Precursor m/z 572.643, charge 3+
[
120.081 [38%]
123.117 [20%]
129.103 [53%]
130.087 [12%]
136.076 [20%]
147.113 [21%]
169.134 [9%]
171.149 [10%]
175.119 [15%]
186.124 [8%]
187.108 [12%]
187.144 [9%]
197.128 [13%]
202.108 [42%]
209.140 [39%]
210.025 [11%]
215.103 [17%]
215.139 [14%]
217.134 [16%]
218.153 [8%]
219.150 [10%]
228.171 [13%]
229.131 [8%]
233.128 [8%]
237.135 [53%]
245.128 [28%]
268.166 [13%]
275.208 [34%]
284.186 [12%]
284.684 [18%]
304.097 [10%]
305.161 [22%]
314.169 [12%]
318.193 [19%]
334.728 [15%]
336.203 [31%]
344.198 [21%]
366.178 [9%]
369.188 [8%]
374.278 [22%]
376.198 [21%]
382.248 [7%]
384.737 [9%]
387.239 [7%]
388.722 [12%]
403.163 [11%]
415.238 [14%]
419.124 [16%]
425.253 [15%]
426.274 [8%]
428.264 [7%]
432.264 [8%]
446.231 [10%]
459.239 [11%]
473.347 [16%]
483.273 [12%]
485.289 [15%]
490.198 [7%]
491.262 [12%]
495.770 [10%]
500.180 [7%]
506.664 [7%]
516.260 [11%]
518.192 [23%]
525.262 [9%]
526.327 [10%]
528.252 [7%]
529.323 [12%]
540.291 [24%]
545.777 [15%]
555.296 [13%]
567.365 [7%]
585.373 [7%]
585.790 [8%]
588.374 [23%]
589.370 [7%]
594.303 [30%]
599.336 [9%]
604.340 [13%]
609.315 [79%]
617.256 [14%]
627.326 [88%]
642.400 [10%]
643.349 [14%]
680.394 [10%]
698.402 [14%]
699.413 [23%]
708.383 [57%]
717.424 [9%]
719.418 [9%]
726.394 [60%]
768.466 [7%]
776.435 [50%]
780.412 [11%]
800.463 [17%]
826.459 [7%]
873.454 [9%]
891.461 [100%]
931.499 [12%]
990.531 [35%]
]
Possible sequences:
* HVVFGSVVDGMDVVKK (99%)
Modifications: none
Matched intensity: 56%
Bonds covered: 14 of 15
Organism: Ectocarpus siliculosus
Order not shown by the fragments: H1-V2
Peaks accounted for:
| m/z | ion |
|---|---|
| 120.081 | immonium F |
| 129.103 | y1-H2O+ |
| 130.087 | y1-NH3+ |
| 147.113 | y1+ |
| 187.108 | int SV |
| 209.140 | a2+ |
| 215.103 | int VD |
| 228.171 | int VK |
| 237.135 | b2+ |
| 275.208 | y2+ |
| 304.097 | int DGM |
| 305.161 | b6-H2O++ |
| 314.169 | b6++ |
| 318.193 | b3-H2O+ |
| 336.203 | b3+ |
| 374.278 | y3+ |
| 388.722 | y7++ |
| 403.163 | int VDGM |
| 419.124 | int DGMD |
| 446.231 | y8++ |
| 473.347 | y4+ |
| 483.273 | b4+ |
| 495.770 | y9++ |
| 540.291 | b5+ |
| 588.374 | y5+ |
| 609.315 | b6-H2O+ |
| 627.326 | b6+ |
| 698.402 | a7+ |
| 708.383 | b7-H2O+ |
| 719.418 | y6+ |
| 726.394 | b7+ |
| 776.435 | y7+ |
| 873.454 | y8-H2O+ |
| 891.461 | y8+ |
| 990.531 | y9+ |

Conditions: Biological source: Ectocarpus siliculosus. Recorded for this sample: strain: Ec32; material: histones from isolated nuclei; extract: acid-extracted histones, SDS-PAGE gel band, protease digest. For digestion, trypsin was used. Data were collected with HCD fragmentation on Q Exactive HF-X.